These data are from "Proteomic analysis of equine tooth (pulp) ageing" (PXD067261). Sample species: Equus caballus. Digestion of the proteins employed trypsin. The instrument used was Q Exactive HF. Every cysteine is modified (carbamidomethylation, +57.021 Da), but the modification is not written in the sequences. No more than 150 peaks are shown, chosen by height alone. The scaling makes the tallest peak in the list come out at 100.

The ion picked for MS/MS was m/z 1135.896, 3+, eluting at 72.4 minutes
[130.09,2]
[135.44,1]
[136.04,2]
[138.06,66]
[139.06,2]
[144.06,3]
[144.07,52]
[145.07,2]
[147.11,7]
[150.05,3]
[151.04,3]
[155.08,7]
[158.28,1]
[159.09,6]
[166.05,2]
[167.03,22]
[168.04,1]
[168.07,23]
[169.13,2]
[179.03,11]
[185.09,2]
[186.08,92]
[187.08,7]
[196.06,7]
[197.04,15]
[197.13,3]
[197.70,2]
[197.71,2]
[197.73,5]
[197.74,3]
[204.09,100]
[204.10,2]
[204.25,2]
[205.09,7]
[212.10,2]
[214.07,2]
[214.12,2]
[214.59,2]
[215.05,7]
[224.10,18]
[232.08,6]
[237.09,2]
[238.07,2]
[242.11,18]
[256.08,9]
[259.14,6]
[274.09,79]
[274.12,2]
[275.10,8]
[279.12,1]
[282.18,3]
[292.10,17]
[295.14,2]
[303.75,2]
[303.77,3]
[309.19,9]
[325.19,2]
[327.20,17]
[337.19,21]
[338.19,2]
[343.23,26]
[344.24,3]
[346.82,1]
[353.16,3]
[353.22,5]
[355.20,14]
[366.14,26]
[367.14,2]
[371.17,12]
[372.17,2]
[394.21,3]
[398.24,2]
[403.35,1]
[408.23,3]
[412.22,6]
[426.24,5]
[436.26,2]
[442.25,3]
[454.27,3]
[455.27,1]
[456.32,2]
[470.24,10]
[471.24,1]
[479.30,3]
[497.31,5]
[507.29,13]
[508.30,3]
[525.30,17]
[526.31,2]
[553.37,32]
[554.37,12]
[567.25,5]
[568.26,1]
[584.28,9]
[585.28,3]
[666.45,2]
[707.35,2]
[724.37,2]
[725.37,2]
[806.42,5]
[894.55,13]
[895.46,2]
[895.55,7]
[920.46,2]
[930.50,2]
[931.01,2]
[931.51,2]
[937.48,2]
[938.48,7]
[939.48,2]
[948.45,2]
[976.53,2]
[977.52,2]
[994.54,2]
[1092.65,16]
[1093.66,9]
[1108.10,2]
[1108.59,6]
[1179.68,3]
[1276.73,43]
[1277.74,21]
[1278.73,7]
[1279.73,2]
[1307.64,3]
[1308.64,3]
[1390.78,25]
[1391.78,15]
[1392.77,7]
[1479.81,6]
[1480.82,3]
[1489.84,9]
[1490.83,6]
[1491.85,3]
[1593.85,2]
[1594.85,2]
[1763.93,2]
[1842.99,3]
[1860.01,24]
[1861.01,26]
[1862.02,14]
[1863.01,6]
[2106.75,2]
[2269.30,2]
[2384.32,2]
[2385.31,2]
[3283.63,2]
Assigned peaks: 147.11 y1 +K, 343.23 y3 +PV, 456.32 y4 +L, 553.37 y5 +P, 666.45 y6 +I, 894.55 y8 +PM, 1092.65 y10 +PT, 1179.68 y11 +S, 1276.73 y12 +P, 1390.78 y13 +N, 1489.84 y14 +V, 1860.01 y17 +PSW, 930.50 y17++, 325.19 b4, 412.22 b5 +S, 525.30 b6 +I, 895.46 b9 +PSW, 994.54 b10 +V, 130.09 y1-NH3, 1842.99 y17-NH3, 394.21 b5-H2O, 507.29 b6-H2O, 976.53 b10-H2O, 497.31 a6, 138.06 HexNAc fragment oxonium, 144.07 HexNAc fragment oxonium, 168.07 HexNAc-2H2O oxonium, 186.08 HexNAc-H2O oxonium, 204.09 HexNAc oxonium, 274.09 NeuAc-H2O oxonium, 292.10 NeuAc oxonium, 366.14 HexHexNAc oxonium, 2384.32 Y0, 155.08 internal-PG, 169.13 internal-PV-CO, 185.09 internal-PS, 197.13 internal-PV, 212.10 internal-NP, 214.12 internal-VN, 224.10 internal-PGS-H2O, 242.11 internal-PGS, 274.12 internal-SW, 353.16 internal-PSW-H2O, 355.20 internal-PGSI, 371.17 internal-PSW, 455.27 internal-MIPL, 470.24 internal-PSWV, 584.28 internal-PSWVN, 159.09 imm. W, 139.06 HexNAc fragment oxonium isotope, 145.07 HexNAc fragment oxonium isotope, 187.08 HexNAc-H2O oxonium isotope, 205.09 HexNAc oxonium isotope, 275.10 NeuAc-H2O oxonium isotope, 344.24 y3 isotope, 367.14 HexHexNAc oxonium isotope, 372.17 internal-PSW isotope, 471.24 internal-PSWV isotope, 508.30 b6-H2O isotope, 526.31 b6 isotope, 554.37 y5 isotope, 585.28 internal-PSWVN isotope, 895.55 y8 isotope, 1093.66 y10 isotope, 1277.74 y12 isotope, 1278.73 y12 2nd isotope, 1279.73 y12 3rd isotope, 1391.78 y13 isotope, 1490.83 y14 isotope, 1861.01 y17 isotope, 1862.02 y17 2nd isotope, 1863.01 y17 3rd isotope, 2385.31 Y0 isotope
What it could be:
  VAPGSIPSWVNPSPTPMIPLPVK + O-linked sugar of composition HexNAc2Hex2NeuAc1 (+1021.360 Da) (site open) [0.90]